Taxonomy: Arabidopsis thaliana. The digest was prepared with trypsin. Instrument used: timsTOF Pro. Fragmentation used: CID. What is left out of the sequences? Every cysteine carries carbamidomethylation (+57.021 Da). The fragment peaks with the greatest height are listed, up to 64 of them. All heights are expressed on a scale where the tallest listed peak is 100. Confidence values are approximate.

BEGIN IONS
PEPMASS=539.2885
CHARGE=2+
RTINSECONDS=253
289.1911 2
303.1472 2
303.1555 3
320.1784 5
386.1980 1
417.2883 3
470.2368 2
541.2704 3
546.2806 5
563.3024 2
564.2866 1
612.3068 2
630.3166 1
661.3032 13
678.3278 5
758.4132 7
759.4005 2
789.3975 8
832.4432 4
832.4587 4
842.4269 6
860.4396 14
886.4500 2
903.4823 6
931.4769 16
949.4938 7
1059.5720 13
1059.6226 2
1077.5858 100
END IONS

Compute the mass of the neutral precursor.
The value is 1076.562 Da, the product of (m/z − 1.00728) and 2.

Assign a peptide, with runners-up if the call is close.
YRPEDKAAK - almost certain

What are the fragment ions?
289.1911  y3
303.1472  b2-NH3
320.1784  b2
386.1980  b6-H2O++
417.2883  y4
541.2704  PEDKA internal
612.3068  PEDKAA internal
661.3032  b5
758.4132  y7
789.3975  b6
832.4432  a7
842.4269  b7-H2O
860.4396  b7
903.4823  a8
931.4769  b8
1077.5858  parent

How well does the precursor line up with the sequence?
The calculated m/z equals 539.2880; accordingly, the error equals +0.9 ppm.